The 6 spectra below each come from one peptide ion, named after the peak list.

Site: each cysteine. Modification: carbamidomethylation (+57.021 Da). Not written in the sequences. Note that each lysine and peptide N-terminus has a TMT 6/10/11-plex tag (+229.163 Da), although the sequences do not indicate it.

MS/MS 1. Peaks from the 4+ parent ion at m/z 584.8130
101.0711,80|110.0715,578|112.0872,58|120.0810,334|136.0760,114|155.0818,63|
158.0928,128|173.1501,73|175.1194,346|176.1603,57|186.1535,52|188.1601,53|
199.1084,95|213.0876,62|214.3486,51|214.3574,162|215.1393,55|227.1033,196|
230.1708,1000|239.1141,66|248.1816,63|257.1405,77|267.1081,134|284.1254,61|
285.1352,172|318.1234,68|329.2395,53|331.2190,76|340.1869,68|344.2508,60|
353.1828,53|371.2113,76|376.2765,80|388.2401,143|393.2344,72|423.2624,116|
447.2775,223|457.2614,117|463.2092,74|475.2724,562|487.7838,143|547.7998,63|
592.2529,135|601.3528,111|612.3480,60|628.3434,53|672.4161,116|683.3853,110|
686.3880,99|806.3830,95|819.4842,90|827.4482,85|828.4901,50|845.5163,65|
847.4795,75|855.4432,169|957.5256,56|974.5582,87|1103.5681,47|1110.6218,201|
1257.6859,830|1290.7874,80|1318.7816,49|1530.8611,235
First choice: RGWAFKNPDTIEQCR
Chance of being right: 0.90
Chemical formula: C97[13C]8H164N28[15N]2O28S
Backbone bonds with an ion: 6 of 14
Residues the ladder does not order: R1-F5, K6-N7, P8-D9, T10-I11, Q13-C14
Peak identities:
175.12 y1
463.21 y3
592.25 y4
806.38 y6
847.48 b5
1318.78 b7
1530.86 b9
158.09 y1-17
318.12 y2-17
612.35 b3-17
683.39 b4-17
819.48 a5
1290.79 a7
101.07 imm. Q
112.09 imm. R-17
120.08 imm. F
230.17 tag ion

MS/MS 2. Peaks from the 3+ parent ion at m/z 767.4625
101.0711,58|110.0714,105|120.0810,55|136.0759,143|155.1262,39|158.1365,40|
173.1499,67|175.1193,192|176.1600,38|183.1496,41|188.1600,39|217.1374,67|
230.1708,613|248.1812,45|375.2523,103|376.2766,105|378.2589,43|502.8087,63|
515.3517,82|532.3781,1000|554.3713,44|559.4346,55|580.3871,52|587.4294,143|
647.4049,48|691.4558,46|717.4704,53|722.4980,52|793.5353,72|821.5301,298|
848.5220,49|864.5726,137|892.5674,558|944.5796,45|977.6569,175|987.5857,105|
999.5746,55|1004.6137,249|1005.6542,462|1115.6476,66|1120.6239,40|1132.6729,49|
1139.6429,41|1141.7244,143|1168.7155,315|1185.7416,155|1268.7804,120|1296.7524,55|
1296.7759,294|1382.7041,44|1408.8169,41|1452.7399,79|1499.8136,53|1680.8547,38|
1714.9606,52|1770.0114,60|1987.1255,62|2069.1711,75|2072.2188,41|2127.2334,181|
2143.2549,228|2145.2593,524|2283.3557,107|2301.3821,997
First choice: KYAALYQPLFDKR
Chance of being right: 0.99
Chemical formula: C101[13C]12H177N22[15N]3O25
Backbone bonds with an ion: 9 of 12
Residues the ladder does not order: Y2-A3, P8-F10
Peak identities:
175.12 y1
532.38 y2
647.40 y3
1004.61 y6
502.81 y6^2
1132.67 y7
1408.82 y9
587.43 b1
821.53 b3
892.57 b4
1005.65 b5
1168.72 b6
1296.78 b7
515.35 y2-17
987.59 y6-17
1115.65 y7-17
559.43 a1
722.50 a2
793.54 a3
864.57 a4
977.66 a5
1268.78 a7
101.07 imm. Q
120.08 imm. F
136.08 imm. Y
230.17 tag ion

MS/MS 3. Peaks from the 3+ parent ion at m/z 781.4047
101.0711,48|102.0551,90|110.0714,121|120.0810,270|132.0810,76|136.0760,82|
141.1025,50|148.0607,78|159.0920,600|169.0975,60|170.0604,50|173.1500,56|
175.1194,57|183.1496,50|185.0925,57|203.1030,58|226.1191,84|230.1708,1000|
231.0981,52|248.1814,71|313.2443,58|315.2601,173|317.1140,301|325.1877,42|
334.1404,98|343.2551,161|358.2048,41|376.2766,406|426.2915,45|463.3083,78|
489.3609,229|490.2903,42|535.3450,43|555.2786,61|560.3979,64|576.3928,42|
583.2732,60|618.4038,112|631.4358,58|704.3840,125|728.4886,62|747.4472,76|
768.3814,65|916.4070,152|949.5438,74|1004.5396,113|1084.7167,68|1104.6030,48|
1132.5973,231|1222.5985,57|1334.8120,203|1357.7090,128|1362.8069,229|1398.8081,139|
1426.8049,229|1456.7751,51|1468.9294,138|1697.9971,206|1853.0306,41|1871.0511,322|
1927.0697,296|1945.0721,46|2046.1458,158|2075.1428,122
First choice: IM(+15.99)YDLTSKPPGTTEWE
Chance of being right: 0.90
Chemical formula: C100[13C]8H166N20[15N]2O33S
Backbone bonds with an ion: 6 of 15
Residues the ladder does not order: Y3-D4, L5-K8, P9-E14
Peak identities:
148.06 y1
334.14 y2
916.41 y8
343.26 b1
490.29 b2
768.38 b4
1426.80 b8
426.29 b2-64
704.38 b4-64
1362.81 b8-64
1945.07 b14-64
315.26 a1
1398.81 a8
102.06 imm. E
136.08 imm. Y
159.09 imm. W
230.17 tag ion

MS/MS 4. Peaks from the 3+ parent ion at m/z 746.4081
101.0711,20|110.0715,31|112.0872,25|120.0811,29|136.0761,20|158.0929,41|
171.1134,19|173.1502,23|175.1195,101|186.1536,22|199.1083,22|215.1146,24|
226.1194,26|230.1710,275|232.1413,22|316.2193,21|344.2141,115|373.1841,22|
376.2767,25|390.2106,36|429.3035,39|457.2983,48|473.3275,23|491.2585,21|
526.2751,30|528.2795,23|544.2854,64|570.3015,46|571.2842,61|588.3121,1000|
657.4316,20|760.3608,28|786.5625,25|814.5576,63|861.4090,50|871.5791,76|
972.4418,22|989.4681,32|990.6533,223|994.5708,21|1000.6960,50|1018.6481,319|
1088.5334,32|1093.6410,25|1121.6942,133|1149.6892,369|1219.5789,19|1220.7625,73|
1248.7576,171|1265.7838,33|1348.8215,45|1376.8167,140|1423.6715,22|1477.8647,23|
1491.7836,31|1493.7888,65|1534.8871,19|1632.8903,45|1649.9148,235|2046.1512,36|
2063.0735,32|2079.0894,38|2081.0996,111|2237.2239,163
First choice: NIKGFMVQTGDPTGTGR
Chance of being right: 0.99
Chemical formula: C91[13C]8H163N25[15N]2O29S
Backbone bonds with an ion: 15 of 16
Residues the ladder does not order: G14-T15
Peak identities:
175.12 y1
232.14 y2
390.21 y4
491.26 y5
588.31 y6
760.36 y8
861.41 y9
989.47 y10
1088.53 y11
1219.58 y12
1423.67 y14
344.21 b1
457.30 b2
814.56 b3
871.58 b4
1018.65 b5
1149.69 b6
1248.76 b7
1376.82 b8
1477.86 b9
1534.89 b10
1649.91 b11
158.09 y1-17
215.11 y2-17
373.18 y4-17
570.30 y6-18
571.28 y6-17
972.44 y10-17
1632.89 b11-17
316.22 a1
429.30 a2
786.56 a3
990.65 a5
1121.69 a6
1220.76 a7
1348.82 a8
2237.22 prec
171.11 internal PT-28
199.11 internal PT
101.07 imm. Q
112.09 imm. R-17
120.08 imm. F
230.17 tag ion

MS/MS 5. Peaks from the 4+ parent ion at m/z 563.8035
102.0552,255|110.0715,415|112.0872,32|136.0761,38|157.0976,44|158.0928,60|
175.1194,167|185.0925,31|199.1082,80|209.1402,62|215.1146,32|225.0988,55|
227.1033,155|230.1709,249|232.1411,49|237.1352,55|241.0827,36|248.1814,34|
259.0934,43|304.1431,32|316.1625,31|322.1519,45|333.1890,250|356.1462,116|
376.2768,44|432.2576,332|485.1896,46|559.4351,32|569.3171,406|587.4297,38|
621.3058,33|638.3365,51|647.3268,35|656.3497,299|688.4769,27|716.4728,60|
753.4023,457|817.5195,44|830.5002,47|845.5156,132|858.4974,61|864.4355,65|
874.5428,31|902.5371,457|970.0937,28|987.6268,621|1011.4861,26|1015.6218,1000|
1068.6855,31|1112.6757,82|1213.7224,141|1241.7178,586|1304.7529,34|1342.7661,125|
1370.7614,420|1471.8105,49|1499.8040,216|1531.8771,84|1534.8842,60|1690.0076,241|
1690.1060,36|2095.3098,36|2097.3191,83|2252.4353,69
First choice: KEEGLPEEEPSHVTGR
Chance of being right: 0.99
Chemical formula: C91[13C]8H160N24[15N]2O33
Backbone bonds with an ion: 15 of 15
Residues the ladder does not order: none
Peak identities:
175.12 y1
232.14 y2
333.19 y3
432.26 y4
569.32 y5
656.35 y6
753.40 y7
1011.49 y9
587.43 b1
716.47 b2
845.52 b3
902.54 b4
1015.62 b5
1112.68 b6
1241.72 b7
1370.76 b8
1499.80 b9
158.09 y1-17
215.11 y2-17
316.16 y3-17
638.34 y6-18
864.44 y8-18
559.44 a1
688.48 a2
817.52 a3
874.54 a4
987.63 a5
1213.72 a7
1342.77 a8
1471.81 a9
157.10 internal PS-28
185.09 internal PS
199.11 internal PE-28
209.14 internal HV-28
225.10 internal SH
227.10 internal PE
237.14 internal HV
241.08 internal EE-18
259.09 internal EE
304.14 internal PSH-18
322.15 internal PSH
356.15 internal PEE
485.19 internal PEEE
102.06 imm. E
110.07 imm. H
112.09 imm. R-17
230.17 tag ion

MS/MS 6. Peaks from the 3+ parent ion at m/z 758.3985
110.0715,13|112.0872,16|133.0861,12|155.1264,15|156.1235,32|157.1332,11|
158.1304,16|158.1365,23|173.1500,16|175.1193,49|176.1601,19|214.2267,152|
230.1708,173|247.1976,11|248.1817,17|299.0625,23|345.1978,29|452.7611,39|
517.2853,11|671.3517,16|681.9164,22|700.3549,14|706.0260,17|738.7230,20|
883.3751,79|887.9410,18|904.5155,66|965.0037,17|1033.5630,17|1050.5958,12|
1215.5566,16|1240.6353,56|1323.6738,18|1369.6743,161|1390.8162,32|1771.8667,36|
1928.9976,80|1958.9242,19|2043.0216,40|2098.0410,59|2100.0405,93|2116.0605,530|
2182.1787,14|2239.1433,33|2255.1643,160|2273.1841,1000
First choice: DKSDEKPSYCNSR
Chance of being right: 0.90
Chemical formula: C87[13C]12H160N23[15N]3O32S
Backbone bonds with an ion: 5 of 12
Residues the ladder does not order: K2-D4, P7-S12
Peak identities:
175.12 y1
883.38 y7
1240.64 y8
1369.67 y9
1929.00 y12
965.00 y12^2
345.20 b1
904.52 b4
452.76 b4^2
1033.56 b5
517.29 b5^2
1390.82 b6
2273.18 prec
112.09 imm. R-17
230.17 tag ion

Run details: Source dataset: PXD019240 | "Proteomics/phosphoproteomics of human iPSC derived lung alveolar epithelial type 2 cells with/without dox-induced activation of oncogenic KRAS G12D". Origin (species): Homo sapiens. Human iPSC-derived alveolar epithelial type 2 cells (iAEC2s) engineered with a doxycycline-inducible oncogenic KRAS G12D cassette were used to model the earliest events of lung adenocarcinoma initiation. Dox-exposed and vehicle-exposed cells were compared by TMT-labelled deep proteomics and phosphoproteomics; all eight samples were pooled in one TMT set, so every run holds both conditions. Digest: trypsin. Measurements were performed with Q Exactive HF-X as the instrument. Processing: isotope clusters collapsed and converted to charge 1; other peaks left as measured.